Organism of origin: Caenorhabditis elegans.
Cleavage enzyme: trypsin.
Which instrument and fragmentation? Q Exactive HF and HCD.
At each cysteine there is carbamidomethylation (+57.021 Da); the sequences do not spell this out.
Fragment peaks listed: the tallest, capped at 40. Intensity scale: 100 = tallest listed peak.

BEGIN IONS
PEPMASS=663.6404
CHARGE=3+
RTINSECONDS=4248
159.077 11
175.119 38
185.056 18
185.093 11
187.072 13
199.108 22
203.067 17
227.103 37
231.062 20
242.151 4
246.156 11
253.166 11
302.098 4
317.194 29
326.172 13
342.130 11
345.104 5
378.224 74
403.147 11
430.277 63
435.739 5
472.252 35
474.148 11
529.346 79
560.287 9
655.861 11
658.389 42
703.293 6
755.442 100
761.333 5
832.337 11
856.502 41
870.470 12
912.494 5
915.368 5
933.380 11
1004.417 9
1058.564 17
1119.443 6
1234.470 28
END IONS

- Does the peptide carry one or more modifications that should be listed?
  None to report.

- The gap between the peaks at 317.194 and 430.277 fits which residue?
  Observed 113.083, residue mass 113.084, matched to leucine or isoleucine (L/I).

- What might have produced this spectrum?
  {"DDGGEKTETGEDPEVIAAR": "near certain"}

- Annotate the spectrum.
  {"755.442": "y7", "529.346": "y5", "378.224": "y7^2", "430.277": "y4", "658.389": "y6", "175.119": "y1", "227.103": "internal PE", "317.194": "y3", "1234.470": "b12", "199.108": "internal PE-CO", "231.062": "b2", "203.067": "a2", "326.172": "internal PEV", "187.072": "internal GE", "870.470": "y8", "474.148": "b5", "246.156": "y2", "159.077": "internal TG", "342.130": "internal EDP", "933.380": "b9", "403.147": "internal TGED", "832.337": "b8", "703.293": "b7", "1119.443": "b11", "345.104": "b4", "915.368": "b9-H2O", "435.739": "y8^2", "302.098": "internal GED"}

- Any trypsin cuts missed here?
  Count: 1. Location: after K6.

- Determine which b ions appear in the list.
  b2, b4, b5, b7, b8, b9, b11 and b12.

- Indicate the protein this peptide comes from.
  Putative complexin-1 (cpx-1, Q9GUM7), residues 25 to 43.